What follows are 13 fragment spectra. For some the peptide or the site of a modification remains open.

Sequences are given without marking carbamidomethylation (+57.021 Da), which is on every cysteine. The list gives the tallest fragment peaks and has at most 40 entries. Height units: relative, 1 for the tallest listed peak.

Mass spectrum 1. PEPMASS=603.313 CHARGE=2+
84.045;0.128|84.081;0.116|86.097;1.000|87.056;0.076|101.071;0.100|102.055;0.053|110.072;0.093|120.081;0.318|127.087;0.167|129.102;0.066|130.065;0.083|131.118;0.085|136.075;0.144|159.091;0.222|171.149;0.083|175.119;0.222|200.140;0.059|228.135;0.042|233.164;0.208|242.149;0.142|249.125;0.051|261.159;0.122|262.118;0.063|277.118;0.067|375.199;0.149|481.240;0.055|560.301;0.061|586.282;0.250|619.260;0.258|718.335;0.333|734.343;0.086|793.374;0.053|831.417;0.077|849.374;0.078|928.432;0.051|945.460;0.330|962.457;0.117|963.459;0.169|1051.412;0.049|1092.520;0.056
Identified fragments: 175.119 y1, 619.260 y5, 718.335 y6, 831.417 y7, 945.460 y8, 1092.520 y9, 261.159 b2, 375.199 b3, 928.432 y8-NH3, 233.164 a2, 200.140 NL-CO internal, 228.135 NL internal, 262.118 FN internal, 84.045 immonium E-H2O, 86.097 immonium L/I, 87.056 immonium N, 102.055 immonium E, 120.081 immonium F
Suggested sequence: IFNLVAEEDR
Match probability: 99%
Backbone bonds with an ion: 6 of 9; Precursor neutral mass: 1204.611 Da

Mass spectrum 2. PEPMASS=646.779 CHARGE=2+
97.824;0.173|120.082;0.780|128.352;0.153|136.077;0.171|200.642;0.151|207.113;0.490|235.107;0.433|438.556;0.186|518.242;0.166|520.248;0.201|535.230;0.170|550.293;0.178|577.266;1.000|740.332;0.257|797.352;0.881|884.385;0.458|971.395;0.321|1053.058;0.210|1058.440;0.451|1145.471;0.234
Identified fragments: 1058.440 y8, 235.107 b2, 520.248 b4, 207.113 a2, 136.077 immonium Y
Suggested sequence: YAERCDDHAR
Match probability: 60%
Precursor neutral mass: 1291.543 Da

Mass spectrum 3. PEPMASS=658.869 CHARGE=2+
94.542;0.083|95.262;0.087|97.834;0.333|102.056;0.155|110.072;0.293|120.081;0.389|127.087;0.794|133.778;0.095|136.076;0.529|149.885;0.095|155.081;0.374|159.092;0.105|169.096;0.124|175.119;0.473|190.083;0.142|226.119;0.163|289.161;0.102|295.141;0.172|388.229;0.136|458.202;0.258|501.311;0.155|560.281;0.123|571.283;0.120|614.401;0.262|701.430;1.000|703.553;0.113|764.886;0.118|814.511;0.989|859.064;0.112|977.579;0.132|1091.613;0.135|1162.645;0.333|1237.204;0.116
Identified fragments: 175.119 y1, 289.161 y2, 388.229 y3, 501.311 y4, 614.401 y5, 701.430 y6, 814.511 y7, 977.579 y8, 1091.613 y9, 1162.645 y10, 155.081 b2, 226.119 b3, 127.087 a2, 169.096 PA internal, 136.076 immonium Y
Suggested sequence: GPANYLSLLVNR
Match probability: 99%
Backbone bonds with an ion: 10 of 11; Precursor neutral mass: 1315.723 Da

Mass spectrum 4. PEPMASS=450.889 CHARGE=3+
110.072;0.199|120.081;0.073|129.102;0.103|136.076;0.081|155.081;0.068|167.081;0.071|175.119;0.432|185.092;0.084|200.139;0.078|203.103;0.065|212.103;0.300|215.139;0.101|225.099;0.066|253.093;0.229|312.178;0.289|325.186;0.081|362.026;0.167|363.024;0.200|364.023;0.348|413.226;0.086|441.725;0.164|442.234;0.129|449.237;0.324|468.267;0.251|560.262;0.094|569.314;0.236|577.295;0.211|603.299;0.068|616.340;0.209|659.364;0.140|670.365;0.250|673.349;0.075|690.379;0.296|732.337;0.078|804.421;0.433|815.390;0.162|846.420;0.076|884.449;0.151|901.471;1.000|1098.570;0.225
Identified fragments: 175.119 y1, 603.299 y4, 732.337 y5, 1098.570 y9, 253.093 b2, 225.099 a2, 110.072 immonium H, 136.076 immonium Y
Suggested sequence: DHPGVLEHYQR
Match probability: 90%
Backbone bonds with an ion: 4 of 10; Precursor neutral mass: 1349.645 Da

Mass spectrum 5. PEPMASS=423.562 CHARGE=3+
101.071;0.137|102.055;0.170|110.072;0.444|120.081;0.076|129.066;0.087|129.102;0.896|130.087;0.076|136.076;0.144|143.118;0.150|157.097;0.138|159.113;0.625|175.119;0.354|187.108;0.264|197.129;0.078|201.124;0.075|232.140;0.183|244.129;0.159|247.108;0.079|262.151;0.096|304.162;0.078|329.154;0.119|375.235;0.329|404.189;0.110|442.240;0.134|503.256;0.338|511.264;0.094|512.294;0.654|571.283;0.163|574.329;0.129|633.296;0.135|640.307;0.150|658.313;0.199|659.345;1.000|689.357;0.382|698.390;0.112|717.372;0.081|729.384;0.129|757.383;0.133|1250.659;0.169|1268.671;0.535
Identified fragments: 175.119 y1, 375.235 y3, 512.294 y4, 698.390 y6, 329.154 b3, 442.240 b4, 571.283 b5, 658.313 b6, 757.383 b7, 640.307 b6-H2O, 729.384 a7, 1268.671 prec, 102.055 immonium E, 110.072 immonium H
Suggested sequence: RGDIESVHSLR
Match probability: 99%
Backbone bonds with an ion: 7 of 10; Precursor neutral mass: 1267.664 Da

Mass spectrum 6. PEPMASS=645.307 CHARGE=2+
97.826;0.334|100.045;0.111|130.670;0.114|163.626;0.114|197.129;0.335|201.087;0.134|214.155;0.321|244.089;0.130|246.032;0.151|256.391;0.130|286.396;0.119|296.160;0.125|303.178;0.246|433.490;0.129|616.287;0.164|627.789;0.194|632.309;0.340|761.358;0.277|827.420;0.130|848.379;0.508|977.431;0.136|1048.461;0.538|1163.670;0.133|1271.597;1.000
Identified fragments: 632.309 y6, 761.358 y7, 848.379 y8, 977.431 y9, 1048.461 y10, 296.160 b3-NH3, 214.155 a2
Suggested sequence: QLAESESAANRN
Match probability: 90%
Backbone bonds with an ion: 5 of 11; Precursor neutral mass: 1288.599 Da

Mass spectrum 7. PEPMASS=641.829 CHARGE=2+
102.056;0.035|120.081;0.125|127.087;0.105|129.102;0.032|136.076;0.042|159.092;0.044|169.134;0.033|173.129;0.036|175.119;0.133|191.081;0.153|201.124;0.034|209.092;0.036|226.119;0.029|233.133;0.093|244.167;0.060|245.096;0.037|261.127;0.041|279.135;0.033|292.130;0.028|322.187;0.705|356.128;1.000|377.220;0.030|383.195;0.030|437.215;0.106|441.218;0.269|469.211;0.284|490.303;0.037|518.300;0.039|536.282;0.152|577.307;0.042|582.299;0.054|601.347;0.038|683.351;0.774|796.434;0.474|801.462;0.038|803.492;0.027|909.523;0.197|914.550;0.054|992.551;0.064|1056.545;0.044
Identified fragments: 175.119 y1, 322.187 y2, 437.215 y3, 536.282 y4, 683.351 y5, 796.434 y6, 909.523 y7, 577.307 y9++, 992.551 y8-CH4SO, 209.092 b2-H2O, 356.128 b3-H2O, 469.211 b4-H2O, 582.299 b5-H2O, 102.056 a1, 233.133 M(ox)L-CO internal, 245.096 PM(ox) internal, 261.127 M(ox)L internal, 120.081 immonium F
Suggested sequence: EPM(ox)LLFVDFR
Match probability: 99%
Backbone bonds with an ion: 8 of 9; Precursor neutral mass: 1281.643 Da

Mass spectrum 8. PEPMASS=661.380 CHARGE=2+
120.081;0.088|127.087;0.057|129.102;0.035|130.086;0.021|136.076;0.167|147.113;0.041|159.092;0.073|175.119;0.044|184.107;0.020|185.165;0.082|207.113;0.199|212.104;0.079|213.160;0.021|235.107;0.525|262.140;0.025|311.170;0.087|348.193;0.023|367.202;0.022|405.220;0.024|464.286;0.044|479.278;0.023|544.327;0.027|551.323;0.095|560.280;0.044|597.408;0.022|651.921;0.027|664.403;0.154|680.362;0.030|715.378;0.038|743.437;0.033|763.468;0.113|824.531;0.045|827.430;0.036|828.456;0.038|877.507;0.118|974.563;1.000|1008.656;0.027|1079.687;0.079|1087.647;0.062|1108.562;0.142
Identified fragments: 147.113 y1, 464.286 y4, 551.323 y5, 664.403 y6, 763.468 y7, 877.507 y8, 974.563 y9, 1087.647 y10, 544.327 y10++, 235.107 b2, 348.193 b3, 129.102 y1-H2O, 130.086 y1-NH3, 479.278 y9-NH3++, 207.113 a2, 184.107 PN-CO internal, 185.165 VI-CO internal, 212.104 PN internal, 213.160 VI internal, 311.170 PNV internal, 120.081 immonium F, 136.076 immonium Y
Suggested sequence: YALPNVISGFIK
Match probability: 99%
Backbone bonds with an ion: 8 of 11; Precursor neutral mass: 1320.745 Da

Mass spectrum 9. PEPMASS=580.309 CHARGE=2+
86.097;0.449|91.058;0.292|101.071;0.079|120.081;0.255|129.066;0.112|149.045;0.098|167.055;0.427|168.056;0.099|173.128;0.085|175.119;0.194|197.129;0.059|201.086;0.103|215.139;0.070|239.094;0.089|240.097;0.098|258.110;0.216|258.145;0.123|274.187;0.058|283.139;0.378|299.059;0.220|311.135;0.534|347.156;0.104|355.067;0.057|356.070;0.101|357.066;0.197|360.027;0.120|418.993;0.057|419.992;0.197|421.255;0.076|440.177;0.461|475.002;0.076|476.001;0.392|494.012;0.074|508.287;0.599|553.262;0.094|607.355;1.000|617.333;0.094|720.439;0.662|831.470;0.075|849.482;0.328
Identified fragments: 175.119 y1, 274.187 y2, 421.255 y3, 508.287 y4, 607.355 y5, 720.439 y6, 849.482 y7, 240.097 b3, 311.135 b4, 440.177 b5, 553.262 b6, 831.470 y7-H2O, 283.139 a4, 129.066 AG internal, 201.086 AE internal, 258.110 GAE internal, 86.097 immonium L/I, 101.071 immonium Q, 120.081 immonium F
Suggested sequence: (pyro)-QAGAEIVSFVR
Match probability: 99%
Backbone bonds with an ion: 8 of 10; Precursor neutral mass: 1158.603 Da

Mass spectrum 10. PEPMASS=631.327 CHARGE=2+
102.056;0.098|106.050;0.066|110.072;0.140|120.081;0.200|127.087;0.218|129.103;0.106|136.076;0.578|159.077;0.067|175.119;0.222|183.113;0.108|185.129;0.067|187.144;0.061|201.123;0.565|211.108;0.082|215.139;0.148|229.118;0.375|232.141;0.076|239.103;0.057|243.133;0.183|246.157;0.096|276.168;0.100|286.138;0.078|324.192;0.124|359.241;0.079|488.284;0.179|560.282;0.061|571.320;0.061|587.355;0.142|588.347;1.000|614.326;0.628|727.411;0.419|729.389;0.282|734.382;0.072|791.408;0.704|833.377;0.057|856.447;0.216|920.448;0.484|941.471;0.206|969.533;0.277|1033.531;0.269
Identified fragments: 175.119 y1, 246.157 y2, 359.241 y3, 488.284 y4, 587.355 y5, 734.382 y6, 791.408 y7, 920.448 y8, 1033.531 y9, 229.118 b2, 727.411 y7-CH4SO, 856.447 y8-CH4SO, 969.533 y9-CH4SO, 211.108 b2-H2O, 324.192 b3-H2O, 102.056 a1, 201.123 a2
Suggested sequence: EVLEGM(ox)VELAR
Match probability: 99%
Backbone bonds with an ion: 9 of 10; Precursor neutral mass: 1260.639 Da

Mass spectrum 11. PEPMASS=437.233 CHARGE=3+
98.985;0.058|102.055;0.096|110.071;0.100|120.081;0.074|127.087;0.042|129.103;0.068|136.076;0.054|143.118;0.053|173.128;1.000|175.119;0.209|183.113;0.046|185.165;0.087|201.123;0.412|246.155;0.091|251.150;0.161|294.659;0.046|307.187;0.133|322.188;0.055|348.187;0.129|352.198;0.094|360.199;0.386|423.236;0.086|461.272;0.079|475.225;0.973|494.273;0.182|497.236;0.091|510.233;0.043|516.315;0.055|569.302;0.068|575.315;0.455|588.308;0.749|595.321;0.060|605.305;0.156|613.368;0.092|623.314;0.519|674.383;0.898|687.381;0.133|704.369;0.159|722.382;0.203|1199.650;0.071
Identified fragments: 175.119 y1, 246.155 y2, 360.199 y3, 475.225 y4, 588.308 y5, 294.659 y5++, 687.381 y6, 251.150 b2, 352.198 b3, 423.236 b4, 494.273 b5, 623.314 b6, 722.382 b7, 605.305 b6-H2O, 704.369 b7-H2O, 595.321 a6, 102.055 immonium E, 110.071 immonium H
Suggested sequence: LHTAAEVLDNAR
Match probability: 99%
Backbone bonds with an ion: 10 of 11; Precursor neutral mass: 1308.677 Da

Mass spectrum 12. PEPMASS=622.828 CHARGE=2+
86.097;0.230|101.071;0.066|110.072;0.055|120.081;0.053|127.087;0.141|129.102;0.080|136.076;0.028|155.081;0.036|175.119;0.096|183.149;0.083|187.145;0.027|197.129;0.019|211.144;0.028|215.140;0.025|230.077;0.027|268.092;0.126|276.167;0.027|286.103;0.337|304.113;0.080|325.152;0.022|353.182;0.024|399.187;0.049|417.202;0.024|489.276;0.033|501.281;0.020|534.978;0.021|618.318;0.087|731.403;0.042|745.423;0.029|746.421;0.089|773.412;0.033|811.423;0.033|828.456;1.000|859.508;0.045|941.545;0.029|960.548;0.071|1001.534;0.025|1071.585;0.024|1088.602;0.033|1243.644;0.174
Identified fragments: 175.119 y1, 489.276 y4, 618.318 y5, 731.403 y6, 828.456 y7, 941.545 y8, 304.113 b3, 417.202 b4, 811.423 y7-NH3, 286.103 b3-H2O, 399.187 b4-H2O, 183.149 LP-CO internal, 187.145 TL-CO internal, 197.129 TL-H2O internal, 211.144 LP internal, 215.140 TL internal, 86.097 immonium L/I
Suggested sequence: DSTLPIEISNR
Match probability: 99%
Backbone bonds with an ion: 6 of 10; Precursor neutral mass: 1243.641 Da

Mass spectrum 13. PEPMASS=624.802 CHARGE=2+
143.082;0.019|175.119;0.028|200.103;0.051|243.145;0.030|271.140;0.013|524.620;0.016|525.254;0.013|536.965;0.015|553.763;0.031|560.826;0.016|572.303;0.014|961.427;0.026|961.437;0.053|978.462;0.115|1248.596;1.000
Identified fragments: 175.119 y1, 978.462 y7, 525.254 y8++, 553.763 y9++, 143.082 b2, 200.103 b3, 271.140 b4, 961.437 y7-NH3, 243.145 a4, 1248.596 prec
Suggested sequence: AAGAPEEEYRR
Match probability: 90%
Backbone bonds with an ion: 4 of 10; Precursor neutral mass: 1247.589 Da

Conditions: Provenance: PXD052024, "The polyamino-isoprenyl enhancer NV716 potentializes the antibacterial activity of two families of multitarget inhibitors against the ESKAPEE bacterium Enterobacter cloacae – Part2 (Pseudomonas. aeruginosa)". organism=Pseudomonas aeruginosa BWHPSA046. The proteins were cleaved with trypsin. MS used: Q Exactive Plus. The peak lists were processed by MaxQuant, which moves fragments of known charge to their 1+ m/z.